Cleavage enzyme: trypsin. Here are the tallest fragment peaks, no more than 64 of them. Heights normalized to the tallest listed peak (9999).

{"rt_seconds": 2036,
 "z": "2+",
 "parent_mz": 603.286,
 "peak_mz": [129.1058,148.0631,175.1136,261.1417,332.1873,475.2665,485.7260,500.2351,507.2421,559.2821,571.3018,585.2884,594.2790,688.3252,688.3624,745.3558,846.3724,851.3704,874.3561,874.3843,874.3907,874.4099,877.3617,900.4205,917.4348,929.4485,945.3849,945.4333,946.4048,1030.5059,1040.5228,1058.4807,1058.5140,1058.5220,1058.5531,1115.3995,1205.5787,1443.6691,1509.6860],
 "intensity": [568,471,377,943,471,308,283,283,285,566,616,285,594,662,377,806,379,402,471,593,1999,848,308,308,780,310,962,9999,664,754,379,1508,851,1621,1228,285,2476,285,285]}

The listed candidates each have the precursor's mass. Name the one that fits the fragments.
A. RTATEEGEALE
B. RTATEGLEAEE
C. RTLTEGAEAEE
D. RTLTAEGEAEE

The answer is A.

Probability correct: 0.99
Fragment assignments: 945.43 [b9] | 874.39 [b8] | 261.14 [y2] | 1058.51 [b10] | 745.36 [b7] | 917.43 [a9] | 688.33 [b6] | 594.28 [precursor-H2O 2+] | 559.28 [b5] | 148.06 [y1] | 332.19 [y3] | 877.36 [y8] | 500.24 [y5-H2O]